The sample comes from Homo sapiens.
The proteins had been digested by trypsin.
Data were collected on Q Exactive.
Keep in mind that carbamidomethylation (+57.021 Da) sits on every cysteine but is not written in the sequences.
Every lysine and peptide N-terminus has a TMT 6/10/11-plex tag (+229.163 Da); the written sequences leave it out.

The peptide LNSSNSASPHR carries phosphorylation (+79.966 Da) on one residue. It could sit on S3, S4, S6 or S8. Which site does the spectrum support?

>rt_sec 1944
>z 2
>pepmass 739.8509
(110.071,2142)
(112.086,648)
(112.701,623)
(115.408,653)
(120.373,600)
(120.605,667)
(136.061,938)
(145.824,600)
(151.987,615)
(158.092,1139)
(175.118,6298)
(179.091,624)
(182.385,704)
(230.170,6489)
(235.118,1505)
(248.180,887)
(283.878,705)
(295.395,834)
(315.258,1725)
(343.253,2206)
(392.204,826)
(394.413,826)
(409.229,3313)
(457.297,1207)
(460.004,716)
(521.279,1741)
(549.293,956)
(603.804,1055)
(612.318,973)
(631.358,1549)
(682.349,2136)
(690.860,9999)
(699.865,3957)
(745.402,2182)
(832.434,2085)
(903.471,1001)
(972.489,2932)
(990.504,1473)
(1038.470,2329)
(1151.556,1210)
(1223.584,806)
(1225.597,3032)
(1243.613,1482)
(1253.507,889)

The site is S8: LNSSNSAS(+79.97)PHR. On the basis of b6 at 832.434 and b7 at 903.471, the site that fits is S8, not S6. The signal assigned to b4 at 631.358, b5 at 745.402 and b6 at 832.434 is compatible with S8 and not with S4. Ion(s) b4 at 631.358, b5 at 745.402 and b6 at 832.434: match for S8, no match for S3.

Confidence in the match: very high
What each peak is:
- 175.118: y1
- 409.229: y3
- 343.253: b1
- 457.297: b2
- 631.358: b4
- 745.402: b5
- 832.434: b6
- 903.471: b7
- 158.092: y1-17
- 392.204: y3-17
- 549.293: y5-98
- 1038.470: y10-98
- 972.489: b8-98
- 603.804: b10-98^2
- 315.258: a1
- 690.860: precursor-98^2
- 235.118: int(PH)
- 110.071: imm(H)
- 112.086: imm(R-17)
- 230.170: tag ion